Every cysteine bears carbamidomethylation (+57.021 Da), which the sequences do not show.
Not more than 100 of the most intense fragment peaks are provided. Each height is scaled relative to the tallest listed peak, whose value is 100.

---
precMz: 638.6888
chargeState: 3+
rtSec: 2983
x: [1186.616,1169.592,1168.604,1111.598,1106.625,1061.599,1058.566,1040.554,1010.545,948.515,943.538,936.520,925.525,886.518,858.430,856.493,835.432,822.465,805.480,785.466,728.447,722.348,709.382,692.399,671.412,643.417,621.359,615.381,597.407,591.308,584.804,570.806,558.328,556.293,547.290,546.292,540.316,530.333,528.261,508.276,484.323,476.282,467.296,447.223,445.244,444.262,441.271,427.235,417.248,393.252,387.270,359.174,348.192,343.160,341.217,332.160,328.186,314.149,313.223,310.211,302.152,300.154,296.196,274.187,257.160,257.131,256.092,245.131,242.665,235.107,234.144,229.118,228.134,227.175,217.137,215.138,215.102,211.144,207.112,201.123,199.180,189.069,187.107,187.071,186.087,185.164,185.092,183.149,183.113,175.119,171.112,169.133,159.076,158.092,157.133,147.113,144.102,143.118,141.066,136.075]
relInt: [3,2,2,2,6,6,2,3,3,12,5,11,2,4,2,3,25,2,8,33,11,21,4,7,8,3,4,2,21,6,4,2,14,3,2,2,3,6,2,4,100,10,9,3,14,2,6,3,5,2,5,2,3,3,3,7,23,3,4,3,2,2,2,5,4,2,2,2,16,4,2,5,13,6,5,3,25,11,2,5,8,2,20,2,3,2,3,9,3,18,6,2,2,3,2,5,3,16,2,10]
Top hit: LPSFLINADGTGMIPIVR
Posterior probability: 0.99
Molecular formula: C87H144N22O24S | Calculated monoisotopic mass: 1913.0445 Da | Bonds covered: 13 of 17 | Protein match: Succinyl-diaminopimelate desuccinylase (COPRO5265_1515, B5Y693) | Location: 155-172 | Taxon: Coprothermobacter proteolyticus
Peaks accounted for: {"175.12": "y1", "274.19": "y2", "387.27": "y3", "484.32": "y4", "242.67": "y4^2+", "597.41": "y5", "728.45": "y6", "886.52": "y8", "943.54": "y9", "1058.57": "y10", "211.14": "b2", "445.24": "b4", "558.33": "b5", "671.41": "b6", "856.49": "b8", "1186.62": "b12", "158.09": "y1-17", "257.16": "y2-17", "467.30": "y4-17", "925.53": "y9-18", "1040.55": "y10-18", "427.24": "b4-18", "540.32": "b5-18", "1168.60": "b12-18", "1169.59": "b12-17", "183.15": "a2", "417.25": "a4", "530.33": "a5", "643.42": "a6", "141.07": "int GT-18", "159.08": "int GT", "185.09": "int PS", "186.09": "int NA", "187.07": "int AD", "189.07": "int GM", "199.18": "int LI-28", "207.11": "int SF-28", "217.14": "int MI-28", "227.18": "int LI", "235.11": "int SF", "245.13": "int MI", "302.15": "int GMI", "310.21": "int PIV", "314.15": "int PSF-18", "332.16": "int PSF", "348.19": "int SFL"}
Apparently also in the isolation window: GIGLMLAIDFVK, charge 2, m/z 638.87; its peaks: y1 147.11, b2 171.11, b3 228.13, b4 341.22, y3 393.25, y4 508.28, y5 621.36, y6 692.40, y7 805.48, y8 936.52, y10 1106.63

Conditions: Sample conditions: organism: SEM1b microbial consortium (Ruminiclostridium thermocellum, Coprothermobacter proteolyticus, Methanothermobacter thermautotrophicus and others); material: cells from culture; medium: spruce cellulose medium; time: 18 h. Proteins were subjected to digestion with trypsin. Precursors were fragmented using HCD; instrument: Q Exactive.